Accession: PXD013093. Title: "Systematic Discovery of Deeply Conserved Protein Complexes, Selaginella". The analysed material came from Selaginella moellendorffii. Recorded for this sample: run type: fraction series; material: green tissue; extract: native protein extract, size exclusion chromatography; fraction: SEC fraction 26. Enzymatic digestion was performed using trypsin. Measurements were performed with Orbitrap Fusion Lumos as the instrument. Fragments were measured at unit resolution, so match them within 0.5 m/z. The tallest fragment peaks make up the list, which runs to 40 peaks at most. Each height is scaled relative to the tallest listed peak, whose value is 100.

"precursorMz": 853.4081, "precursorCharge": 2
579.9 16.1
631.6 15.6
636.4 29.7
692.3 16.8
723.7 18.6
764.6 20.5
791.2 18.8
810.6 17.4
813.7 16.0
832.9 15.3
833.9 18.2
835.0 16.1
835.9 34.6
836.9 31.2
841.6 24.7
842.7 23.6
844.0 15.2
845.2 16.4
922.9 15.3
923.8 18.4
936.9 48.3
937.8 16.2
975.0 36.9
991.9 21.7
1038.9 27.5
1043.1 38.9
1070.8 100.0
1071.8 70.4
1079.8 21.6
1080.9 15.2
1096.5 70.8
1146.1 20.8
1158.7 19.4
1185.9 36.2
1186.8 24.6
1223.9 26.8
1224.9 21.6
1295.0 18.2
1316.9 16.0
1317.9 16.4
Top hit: IFEMDPDQVDDLIR (prob. 90%)
Modified residues: none
Mass error: -0.7 ppm
Share of listed intensity explained: 33%
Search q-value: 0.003
Observed mass: 1704.802 Da
Residues the ladder does not order: I1-F2, P6-V9, D10-R14
Explained peaks:
579.9 16.1 ?
631.6 15.6 y_5
636.4 29.7 b_5
692.3 16.8 ?
723.7 18.6 y_12++
764.6 20.5 ?
791.2 18.8 ?
810.6 17.4 ?
813.7 16.0 ?
832.9 15.3 ?
833.9 18.2 ?
835.0 16.1 ?
835.9 34.6 ?
836.9 31.2 ?
841.6 24.7 y_7-NH3
842.7 23.6 ?
844.0 15.2 ?
845.2 16.4 ?
922.9 15.3 ?
923.8 18.4 ?
936.9 48.3 ?
937.8 16.2 ?
975.0 36.9 ?
991.9 21.7 ?
1038.9 27.5 ?
1043.1 38.9 ?
1070.8 100.0 y_9
1071.8 70.4 y_9 iso1
1079.8 21.6 ?
1080.9 15.2 ?
1096.5 70.8 ?
1146.1 20.8 ?
1158.7 19.4 ?
1185.9 36.2 y_10
1186.8 24.6 y_10 iso1
1223.9 26.8 ?
1224.9 21.6 ?
1295.0 18.2 ?
1316.9 16.0 y_11
1317.9 16.4 y_11 iso1